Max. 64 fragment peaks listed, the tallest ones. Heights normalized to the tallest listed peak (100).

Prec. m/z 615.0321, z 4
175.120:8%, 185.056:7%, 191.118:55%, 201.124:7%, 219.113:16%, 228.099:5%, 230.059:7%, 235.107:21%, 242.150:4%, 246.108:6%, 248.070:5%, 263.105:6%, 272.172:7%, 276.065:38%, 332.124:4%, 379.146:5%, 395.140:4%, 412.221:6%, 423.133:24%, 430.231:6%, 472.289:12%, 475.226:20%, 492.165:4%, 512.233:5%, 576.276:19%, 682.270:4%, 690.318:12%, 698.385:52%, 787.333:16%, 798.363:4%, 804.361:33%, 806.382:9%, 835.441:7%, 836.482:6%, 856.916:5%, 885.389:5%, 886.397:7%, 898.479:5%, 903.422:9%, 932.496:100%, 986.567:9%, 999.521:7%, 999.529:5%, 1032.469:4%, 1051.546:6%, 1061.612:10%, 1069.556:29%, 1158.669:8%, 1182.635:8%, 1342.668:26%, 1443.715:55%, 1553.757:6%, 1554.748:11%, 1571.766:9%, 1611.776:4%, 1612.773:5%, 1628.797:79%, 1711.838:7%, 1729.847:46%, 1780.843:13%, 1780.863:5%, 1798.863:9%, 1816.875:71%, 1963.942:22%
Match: AFC(cam)DFSTGQTC(cam)IHPHPESIPR
Posterior probability: 0.99
Modified residues: carbamidomethylation on C3 and carbamidomethylation on C11
Calculated monoisotopic mass: 2456.1001 Da
Precursor error: -0.3 ppm
Matched intensity: 76%
Backbone bonds with an ion: 17 of 20
Protein: Collagen alpha-2(I) chain isoform X1 (col1a2, Q6IQX2)
Taxon: Danio rerio
Measured neutral mass: 2456.099 Da
Residues whose order the peaks leave open: A1-F2, P16-E17, S18-I19
Fragment annotation: {"y1": 175.120, "y2": 272.172, "y4": 472.289, "y6": 698.385, "y7": 835.441, "y8": 932.496, "y9": 1069.556, "y10": 1182.635, "y11": 1342.668, "y12": 1443.715, "y13": 1571.766, "y14": 1628.797, "y15": 1729.847, "y16": 1816.875, "y17": 1963.942, "b2": 219.113, "b3": 379.146, "y9-H2O": 1051.546, "y13-H2O": 1553.757, "y13-NH3": 1554.748, "y14-NH3": 1611.776, "y14-NH3²⁺": 806.382, "y15-H2O": 1711.838, "y15-NH3²⁺": 856.916, "y16-H2O": 1798.863, "a2": 191.118, "int SI": 201.124, "int STG-H2O": 228.099, "int FS": 235.107, "int STG": 246.108, "int C(cam)D-CO": 248.070, "int DF": 263.105, "int C(cam)D": 276.065, "int FC(cam)D": 423.133, "y14-NH3 13C": 1612.773}

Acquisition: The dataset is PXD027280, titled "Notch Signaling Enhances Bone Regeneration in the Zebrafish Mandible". Source organism: Danio rerio. The study asks how Notch signaling affects bone regeneration after mandibular injury in zebrafish, using pharmacological Notch inhibition and conditional transgenic Notch stimulation. Proteomics of the regenerating mandible tissue was used to examine how Notch shapes the metabolic landscape of the callus. Experimental condition: material: regenerating mandible tissue. The digestion used trypsin. MS instrument: Q Exactive HF. These are deconvoluted peaks, so an ion of higher charge, the precursor included, can appear at its 1+ m/z.